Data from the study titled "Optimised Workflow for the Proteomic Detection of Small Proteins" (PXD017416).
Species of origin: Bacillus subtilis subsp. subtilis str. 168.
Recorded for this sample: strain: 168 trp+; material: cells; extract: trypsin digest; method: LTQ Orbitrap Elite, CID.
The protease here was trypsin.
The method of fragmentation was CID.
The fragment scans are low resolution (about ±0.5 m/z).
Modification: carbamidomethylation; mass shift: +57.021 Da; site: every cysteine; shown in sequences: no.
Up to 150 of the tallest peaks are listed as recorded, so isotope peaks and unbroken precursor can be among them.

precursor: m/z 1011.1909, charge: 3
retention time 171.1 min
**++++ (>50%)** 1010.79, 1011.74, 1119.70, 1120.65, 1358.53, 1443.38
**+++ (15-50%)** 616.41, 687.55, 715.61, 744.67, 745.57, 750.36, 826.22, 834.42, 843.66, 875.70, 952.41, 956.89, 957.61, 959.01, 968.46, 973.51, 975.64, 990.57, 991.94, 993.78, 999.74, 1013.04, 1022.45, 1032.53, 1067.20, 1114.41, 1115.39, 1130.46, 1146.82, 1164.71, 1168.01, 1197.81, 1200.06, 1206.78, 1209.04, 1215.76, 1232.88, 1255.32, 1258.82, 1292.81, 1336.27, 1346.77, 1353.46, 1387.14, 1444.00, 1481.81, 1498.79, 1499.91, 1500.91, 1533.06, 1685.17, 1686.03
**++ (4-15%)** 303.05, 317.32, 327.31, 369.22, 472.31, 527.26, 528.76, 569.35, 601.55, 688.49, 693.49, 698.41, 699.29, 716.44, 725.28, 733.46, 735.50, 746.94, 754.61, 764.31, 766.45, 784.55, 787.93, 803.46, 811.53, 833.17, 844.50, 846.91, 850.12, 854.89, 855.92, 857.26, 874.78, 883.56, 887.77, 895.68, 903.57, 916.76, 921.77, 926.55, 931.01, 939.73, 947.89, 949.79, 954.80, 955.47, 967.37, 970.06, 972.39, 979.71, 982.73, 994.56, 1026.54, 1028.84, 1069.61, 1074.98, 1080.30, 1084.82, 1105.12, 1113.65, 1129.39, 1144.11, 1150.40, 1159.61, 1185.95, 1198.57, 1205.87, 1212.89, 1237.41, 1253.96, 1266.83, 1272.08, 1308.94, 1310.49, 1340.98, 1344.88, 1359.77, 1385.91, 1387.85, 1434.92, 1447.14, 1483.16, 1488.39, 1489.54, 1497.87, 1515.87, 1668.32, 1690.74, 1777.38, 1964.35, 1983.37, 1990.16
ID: NLVFQIGANATQQISVNIEDMGADALGIK isolated at M+1 (prob. 35%); or NLVFQIGANATQ(+0.98)QISVNIEDMGADALGIK (prob. 30%); or NLVFQIGANATQQ(+0.98)ISVNIEDMGADALGIK (prob. 15%)
Observed mass: 3030.551 Da (M+1 peak)
Labelled peaks for the leading candidate: 317.32 [y3]; 327.31 [b3]; 616.41 [y6]; 687.55 [y7]; 688.49 [y7 isotope]; 715.61 [b6]; 716.44 [b6 isotope]; 744.67 [y8]; 750.36 [b14²⁺]; 754.61 [b7-H2O]; 843.66 [b8]; 844.50 [b8 isotope]; 875.70 [y9]; 887.77 [y17²⁺]; 956.89 [b18²⁺]; 957.61 [b9]; 973.51 [y10-NH3]; 990.57 [y10]; 1028.84 [b10 or y20-H2O²⁺]; 1119.70 [y11]; 1120.65 [y11 isotope]; 1130.46 [y22²⁺]; 1144.11 [b21²⁺]; 1232.88 [y12]; 1346.77 [y13]; 1385.91 [b13]; 1498.79 [b14]; 1499.91 [b14 isotope]